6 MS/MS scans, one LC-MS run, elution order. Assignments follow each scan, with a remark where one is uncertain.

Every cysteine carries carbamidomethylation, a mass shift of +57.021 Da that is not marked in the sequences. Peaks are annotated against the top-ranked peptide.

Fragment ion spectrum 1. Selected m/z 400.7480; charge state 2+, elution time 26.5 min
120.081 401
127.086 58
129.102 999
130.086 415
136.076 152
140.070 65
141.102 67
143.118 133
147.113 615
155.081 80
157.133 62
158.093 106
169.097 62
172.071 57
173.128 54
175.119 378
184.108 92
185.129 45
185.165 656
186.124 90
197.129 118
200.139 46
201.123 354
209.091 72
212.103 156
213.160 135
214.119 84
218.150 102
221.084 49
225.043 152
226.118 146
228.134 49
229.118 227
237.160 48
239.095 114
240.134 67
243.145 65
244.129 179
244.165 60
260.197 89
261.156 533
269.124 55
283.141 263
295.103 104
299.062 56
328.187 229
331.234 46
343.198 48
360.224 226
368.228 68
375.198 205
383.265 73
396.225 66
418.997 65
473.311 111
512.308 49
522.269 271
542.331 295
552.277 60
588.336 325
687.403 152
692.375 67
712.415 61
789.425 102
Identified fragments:
m/z 147.113: y1
m/z 261.156: y2
m/z 360.224: y3
m/z 473.311: y4
m/z 237.160: y4^2+
m/z 588.336: y5
m/z 687.403: y6
m/z 213.160: b2
m/z 328.187: b3
m/z 129.102: y1-H2O
m/z 130.086: y1-NH3
m/z 243.145: y2-H2O
m/z 244.129: y2-NH3
m/z 343.198: y3-NH3
m/z 185.165: a2
Possible peptides:
1. IVDIVNK (high)
Modified residues: none; Precursor mass error: +1.4 ppm; Measured neutral mass: 799.481 Da; Order not shown by the fragments: none

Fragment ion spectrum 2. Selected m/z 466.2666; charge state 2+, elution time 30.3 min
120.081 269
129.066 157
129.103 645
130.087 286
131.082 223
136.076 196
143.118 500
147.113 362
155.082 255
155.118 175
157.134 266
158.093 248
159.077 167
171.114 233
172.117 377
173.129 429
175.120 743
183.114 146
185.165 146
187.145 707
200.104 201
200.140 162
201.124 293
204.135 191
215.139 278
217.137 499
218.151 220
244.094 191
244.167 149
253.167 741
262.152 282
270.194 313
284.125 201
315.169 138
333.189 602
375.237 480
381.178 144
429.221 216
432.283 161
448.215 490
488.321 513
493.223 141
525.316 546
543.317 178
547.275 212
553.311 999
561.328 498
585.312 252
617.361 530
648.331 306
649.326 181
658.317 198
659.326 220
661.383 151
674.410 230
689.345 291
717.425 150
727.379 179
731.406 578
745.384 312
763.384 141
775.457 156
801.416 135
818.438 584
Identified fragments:
m/z 175.120: y1
m/z 262.152: y2
m/z 375.237: y3
m/z 488.321: y4
m/z 617.361: y5
m/z 731.406: y6
m/z 818.438: y7
m/z 201.124: b2
m/z 315.169: b3
m/z 158.093: y1-NH3
m/z 801.416: y7-NH3
m/z 183.114: b2-H2O
m/z 173.129: a2
Possible peptides:
1. LSNEIISR (high)
Modified residues: none; Precursor mass error: +5.6 ppm; Measured neutral mass: 930.519 Da; Order not shown by the fragments: none

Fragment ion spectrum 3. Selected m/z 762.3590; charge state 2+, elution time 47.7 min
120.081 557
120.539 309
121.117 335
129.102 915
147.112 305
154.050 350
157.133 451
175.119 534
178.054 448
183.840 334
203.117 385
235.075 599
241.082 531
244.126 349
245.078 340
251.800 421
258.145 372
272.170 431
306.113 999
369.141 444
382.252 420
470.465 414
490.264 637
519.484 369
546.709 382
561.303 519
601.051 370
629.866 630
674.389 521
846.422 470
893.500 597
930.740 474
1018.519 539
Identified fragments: no assignments
Possible peptides: unassigned
Measured neutral mass: 1522.703 Da

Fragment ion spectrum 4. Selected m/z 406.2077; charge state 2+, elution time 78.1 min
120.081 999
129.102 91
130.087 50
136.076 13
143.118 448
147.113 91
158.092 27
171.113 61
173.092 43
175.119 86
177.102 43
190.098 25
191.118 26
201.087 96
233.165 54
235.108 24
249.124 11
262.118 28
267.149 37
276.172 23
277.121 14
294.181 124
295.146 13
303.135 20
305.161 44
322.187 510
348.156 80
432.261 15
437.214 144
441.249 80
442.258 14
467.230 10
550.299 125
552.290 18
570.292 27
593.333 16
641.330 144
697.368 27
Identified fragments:
m/z 175.119: y1
m/z 322.187: y2
m/z 437.214: y3
m/z 550.299: y4
m/z 697.368: y5
m/z 262.118: b3
m/z 158.092: y1-NH3
m/z 305.161: y2-NH3
m/z 120.081: Imm-F
Possible peptides:
1. GGFLDFR (high)
Modified residues: none; Precursor mass error: -2.0 ppm; Measured neutral mass: 810.401 Da; Order not shown by the fragments: none

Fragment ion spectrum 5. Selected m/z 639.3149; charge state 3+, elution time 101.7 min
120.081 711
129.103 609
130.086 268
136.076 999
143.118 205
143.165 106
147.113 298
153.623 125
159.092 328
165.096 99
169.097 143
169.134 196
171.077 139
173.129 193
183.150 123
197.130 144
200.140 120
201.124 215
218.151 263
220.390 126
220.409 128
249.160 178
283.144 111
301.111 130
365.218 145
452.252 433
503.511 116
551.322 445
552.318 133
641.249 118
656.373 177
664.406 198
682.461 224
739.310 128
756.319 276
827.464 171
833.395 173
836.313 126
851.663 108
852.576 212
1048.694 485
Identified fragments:
m/z 147.113: y1
m/z 218.151: y2
m/z 365.218: y3
m/z 452.252: y4
m/z 551.322: y5
m/z 664.406: y6
m/z 827.464: y7
m/z 129.103: y1-H2O
m/z 130.086: y1-NH3
m/z 200.140: y2-H2O
m/z 201.124: y2-NH3
m/z 756.319: b7-H2O
m/z 120.081: Imm-F
m/z 136.076: Imm-Y
Possible peptides:
1. ESGNEKEISDYLVSFAK (high)
Modified residues: none; Precursor mass error: +0.9 ppm; Measured neutral mass: 1914.923 Da; Order not shown by the fragments: E1-D10

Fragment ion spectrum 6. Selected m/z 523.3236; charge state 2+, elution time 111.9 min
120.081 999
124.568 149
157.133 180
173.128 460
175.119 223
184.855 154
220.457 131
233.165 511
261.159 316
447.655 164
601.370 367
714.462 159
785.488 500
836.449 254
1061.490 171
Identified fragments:
m/z 175.119: y1
m/z 601.370: y5
m/z 714.462: y6
m/z 785.488: y7
m/z 261.159: b2
m/z 233.165: a2
m/z 120.081: Imm-F
Possible peptides:
1. IFALAELLR (high)
Modified residues: none; Precursor mass error: -0.5 ppm; Measured neutral mass: 1044.633 Da; Order not shown by the fragments: I1-F2, A5-L8

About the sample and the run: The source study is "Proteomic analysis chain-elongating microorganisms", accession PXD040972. Conditions of this sample: organism: Clostridium kluyveri-dominated enrichment culture; material: cell pellet; medium: mineral medium. The digestion used trypsin. Instrument and fragmentation method: Q Exactive, HCD.